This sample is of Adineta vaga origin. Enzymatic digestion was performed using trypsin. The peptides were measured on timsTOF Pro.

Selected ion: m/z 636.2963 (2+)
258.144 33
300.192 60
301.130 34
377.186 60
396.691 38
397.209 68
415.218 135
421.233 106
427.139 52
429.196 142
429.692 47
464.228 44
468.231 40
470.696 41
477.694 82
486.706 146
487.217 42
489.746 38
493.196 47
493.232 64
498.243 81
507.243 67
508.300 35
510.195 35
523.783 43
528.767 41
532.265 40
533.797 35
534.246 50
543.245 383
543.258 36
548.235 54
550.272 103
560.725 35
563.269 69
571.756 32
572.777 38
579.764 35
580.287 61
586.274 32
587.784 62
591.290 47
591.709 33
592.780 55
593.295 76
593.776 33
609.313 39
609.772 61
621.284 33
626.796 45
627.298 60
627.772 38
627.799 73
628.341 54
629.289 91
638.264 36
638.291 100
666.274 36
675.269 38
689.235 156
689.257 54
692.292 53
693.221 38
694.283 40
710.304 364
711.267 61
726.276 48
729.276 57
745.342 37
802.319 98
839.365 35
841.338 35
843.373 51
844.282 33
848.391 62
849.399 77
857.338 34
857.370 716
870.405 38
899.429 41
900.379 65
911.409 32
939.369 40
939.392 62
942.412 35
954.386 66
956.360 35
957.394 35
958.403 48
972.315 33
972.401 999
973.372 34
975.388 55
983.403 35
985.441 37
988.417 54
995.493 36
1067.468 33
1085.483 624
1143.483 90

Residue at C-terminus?
K, that is, lysine.

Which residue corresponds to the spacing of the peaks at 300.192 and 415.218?
Gap: 115.026 | Match: aspartate (D) | Residue mass: 115.027

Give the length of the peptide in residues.
It contains 10 residues.

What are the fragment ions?
421.233 → y3 +HHK
550.272 → y4 +E
710.304 → y5 +C(+57.02)
857.370 → y6 +F
972.401 → y7 +D
486.706 → y7++
1085.483 → y8 +I
543.245 → y8++
592.780 → y9++ +V
300.192 → b3 +SVI
415.218 → b4 +D
988.417 → b8
532.265 → y4-H2O
692.292 → y5-H2O
839.365 → y6-H2O
954.386 → y7-H2O
477.694 → y7-H2O++
1067.468 → y8-H2O
534.246 → y8-H2O++
397.209 → b4-H2O
427.139 → int C(+57.02)EH

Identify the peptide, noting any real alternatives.
1. SVIDFC(+57.02)EHHK - 99%

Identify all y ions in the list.
y3, y4, y5, y6, y7, y8 and y9.

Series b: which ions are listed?
b3, b4 and b8.

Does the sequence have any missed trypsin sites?
No site was missed.